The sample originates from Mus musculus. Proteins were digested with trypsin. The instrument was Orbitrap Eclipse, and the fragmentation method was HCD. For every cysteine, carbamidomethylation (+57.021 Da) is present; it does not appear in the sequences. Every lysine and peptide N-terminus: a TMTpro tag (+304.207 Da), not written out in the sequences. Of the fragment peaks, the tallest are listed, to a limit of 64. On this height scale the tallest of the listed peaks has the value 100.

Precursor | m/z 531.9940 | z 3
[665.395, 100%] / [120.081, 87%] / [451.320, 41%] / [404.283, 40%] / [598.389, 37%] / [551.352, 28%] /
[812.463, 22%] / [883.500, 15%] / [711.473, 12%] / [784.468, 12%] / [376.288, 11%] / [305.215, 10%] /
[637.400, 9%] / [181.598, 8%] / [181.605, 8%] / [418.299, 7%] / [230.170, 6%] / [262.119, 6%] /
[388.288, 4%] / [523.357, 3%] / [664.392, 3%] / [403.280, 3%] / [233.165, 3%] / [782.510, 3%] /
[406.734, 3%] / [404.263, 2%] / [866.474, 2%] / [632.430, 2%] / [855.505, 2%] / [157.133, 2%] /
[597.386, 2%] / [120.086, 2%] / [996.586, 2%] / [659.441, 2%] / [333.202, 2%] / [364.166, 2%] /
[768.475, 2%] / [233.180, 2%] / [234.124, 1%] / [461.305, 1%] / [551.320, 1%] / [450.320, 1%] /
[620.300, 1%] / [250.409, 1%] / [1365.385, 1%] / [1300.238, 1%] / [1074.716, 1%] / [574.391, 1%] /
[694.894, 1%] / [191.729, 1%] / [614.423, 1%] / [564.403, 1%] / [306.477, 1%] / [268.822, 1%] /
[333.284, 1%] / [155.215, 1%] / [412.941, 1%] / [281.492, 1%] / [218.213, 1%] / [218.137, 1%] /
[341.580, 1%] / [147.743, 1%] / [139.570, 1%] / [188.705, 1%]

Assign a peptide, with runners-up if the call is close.
VFNFALFK (very strong, 99%)

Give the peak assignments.
imm(F) at 120.081 | FN-CO internal at 234.124 | FN internal at 262.119 | intact tag at 305.215 | a1 at 376.288 | b1 at 404.283 | y1 at 451.320 | a2 at 523.357 | b2 at 551.352 | y2 at 598.389 | a3 at 637.400 | b3 at 665.395 | y3 at 711.473 | y4 at 782.510 | a4 at 784.468 | b4 at 812.463 | a5 at 855.505 | b5-NH3 at 866.474 | b5 at 883.500 | b6 at 996.586